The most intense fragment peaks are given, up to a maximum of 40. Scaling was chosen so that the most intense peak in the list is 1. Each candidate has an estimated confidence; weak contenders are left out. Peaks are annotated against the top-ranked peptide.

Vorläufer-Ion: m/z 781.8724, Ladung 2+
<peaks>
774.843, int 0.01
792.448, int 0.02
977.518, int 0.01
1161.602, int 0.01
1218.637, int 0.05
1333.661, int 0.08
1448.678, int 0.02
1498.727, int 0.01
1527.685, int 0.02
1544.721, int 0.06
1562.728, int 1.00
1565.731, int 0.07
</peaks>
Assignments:
792.448,y7
977.518,y9 +GQ
1161.602,y11 +PS
1218.637,y12 +G
1333.661,y13 +D
1448.678,y14 +D
1562.728,parent
Candidates, best first:
  NDDGPSGQTSESLKK, 0.90
Calculated monoisotopic mass: 1561.7220 Da
Share of listed intensity explained: 87%
Bond coverage: 6 of 14
Neutral mass: 1561.730 Da
Stretches of unproven order: P5-S6, G7-Q8, T9-K15

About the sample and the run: The analysed material came from Mus musculus. Conditions of this sample: extract: BONCAT-labelled protein enrichment (DBCO beads). The peptides result from digestion with trypsin. These spectra were measured on timsTOF Pro.